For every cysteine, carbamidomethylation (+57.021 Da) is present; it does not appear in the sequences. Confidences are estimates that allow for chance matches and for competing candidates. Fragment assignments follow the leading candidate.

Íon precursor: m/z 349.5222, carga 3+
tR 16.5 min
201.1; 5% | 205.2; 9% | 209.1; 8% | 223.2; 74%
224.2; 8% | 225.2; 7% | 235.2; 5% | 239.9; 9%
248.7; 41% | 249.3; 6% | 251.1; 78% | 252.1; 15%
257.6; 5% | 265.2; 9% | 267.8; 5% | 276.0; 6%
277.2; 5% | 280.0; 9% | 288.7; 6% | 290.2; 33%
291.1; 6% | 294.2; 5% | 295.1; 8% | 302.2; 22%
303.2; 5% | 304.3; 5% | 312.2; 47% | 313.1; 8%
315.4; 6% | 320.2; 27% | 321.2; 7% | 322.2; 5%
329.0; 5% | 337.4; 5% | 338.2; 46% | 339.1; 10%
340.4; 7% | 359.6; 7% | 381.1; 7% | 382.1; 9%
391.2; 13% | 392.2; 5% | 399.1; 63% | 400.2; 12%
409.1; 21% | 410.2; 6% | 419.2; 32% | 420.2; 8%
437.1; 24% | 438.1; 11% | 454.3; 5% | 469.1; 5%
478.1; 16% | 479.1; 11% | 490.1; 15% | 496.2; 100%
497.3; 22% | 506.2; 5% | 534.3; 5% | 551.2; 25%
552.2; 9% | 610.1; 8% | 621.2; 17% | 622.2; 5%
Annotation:
y2 +HR 312.2
y3 +S 399.1
y4 +P 496.2
y4^2 248.7
b2 +HI 251.1
b3 +S 338.2
b5 +VN 551.2
y2-H2O 294.2
y2-NH3 295.1
y3-H2O 381.1
y3-NH3 382.1
b3-H2O 320.2
a2 223.2
b4 or b8^2 437.1
y3 13C 400.2
y4 13C 497.3
b5 13C 552.2
Call: HISVNPSHR 0.99
Mass error: +2.9 ppm
Bonds covered: 5 of 8
From protein: Protein RibT (ribT, P17622)
Position in protein: 70-78
Organism: Bacillus subtilis
Measured neutral mass: 1045.545 Da

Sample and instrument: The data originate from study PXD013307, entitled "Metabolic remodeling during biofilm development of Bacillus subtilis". Organism(s): Bacillus subtilis subsp. subtilis NCIB 3610 = ATCC 6051 = DSM 10. Recorded for this sample: strain: NCIB 3610; material: pellicle biofilm cells; time: 32 h. The proteins had been digested by trypsin. The fragmentation method was HCD. Expect fragment mass errors of up to 0.5 m/z.